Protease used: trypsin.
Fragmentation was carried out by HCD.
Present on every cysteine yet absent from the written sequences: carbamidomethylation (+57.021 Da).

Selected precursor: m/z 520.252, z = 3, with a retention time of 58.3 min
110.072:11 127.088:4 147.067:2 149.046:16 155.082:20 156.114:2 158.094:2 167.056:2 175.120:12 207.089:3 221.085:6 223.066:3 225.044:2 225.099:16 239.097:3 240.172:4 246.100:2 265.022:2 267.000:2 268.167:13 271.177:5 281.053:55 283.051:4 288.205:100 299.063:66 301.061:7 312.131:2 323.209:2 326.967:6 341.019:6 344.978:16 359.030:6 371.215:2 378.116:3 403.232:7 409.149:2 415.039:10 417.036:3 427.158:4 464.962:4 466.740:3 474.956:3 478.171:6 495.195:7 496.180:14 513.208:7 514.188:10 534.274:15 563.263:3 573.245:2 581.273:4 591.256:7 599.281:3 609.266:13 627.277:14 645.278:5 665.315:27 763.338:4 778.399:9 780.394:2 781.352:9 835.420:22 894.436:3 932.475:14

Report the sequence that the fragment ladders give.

The neutral mass of the precursor (m/z 520.252, 3+) is 1557.734 Da.

y series (read from the C-terminus; start 19.018, water plus a proton):
y1 175.120: +156.102 = R
y2 288.205: +113.085 = L/I
y3 403.232: +115.027 = D
y4 534.274: +131.042 = M
y5 665.315: +131.041 = M
y6 778.399: +113.084 = L/I
y7 835.420: +57.021 = G
y8 932.475: +97.055 = P
Gap from the last y ion to MH+: 626.27 = an unassigned stretch

b series, reading in from the N-terminus, initial value a proton (1.007):
b2 225.099: +224.092 = a gap that could be H + S
b3 312.131: +87.032 = S
b4 427.158: +115.027 = perhaps D
b5 514.188: +87.030 = S
b6 627.277: +113.089 = L/I
b8 781.352: +154.075 = a gap that could be G + P
b9 894.436: +113.084 = L/I

Together the steps give [224.092]S[115.027]SLPGLMMDLR, with each open stretch written as its mass. Read L as L or I.

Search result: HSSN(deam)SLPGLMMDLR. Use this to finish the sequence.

224.092 = HS (calculated 224.091)
115.027 = N(deam) (calculated 115.027)
Its calculated mass is 1557.728 Da, and the precursor gives 1557.734.

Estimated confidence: 0.99
Marked peaks: 288.21 (y2), 665.32 (y5), 835.42 (y7), 155.08 (int(PG)), 225.10 (b2), 534.27 (y4), 496.18 (b5-H2O), 932.48 (y8), 627.28 (b6), 609.27 (b6-H2O), 268.17 (int(LPG)), 175.12 (y1), 110.07 (immonium H), 514.19 (b5), 778.40 (y6), 781.35 (b8), 403.23 (y3), 271.18 (y2-NH3), 645.28 (int(PGLMMD)), 427.16 (b4), 763.34 (b8-H2O), 127.09 (int(PG-CO)), 599.28 (a6), 207.09 (b2-H2O), 466.74 (y8++), 378.12 (int(MMD)), 894.44 (b9), 158.09 (y1-NH3), 409.15 (b4-H2O), 312.13 (b3)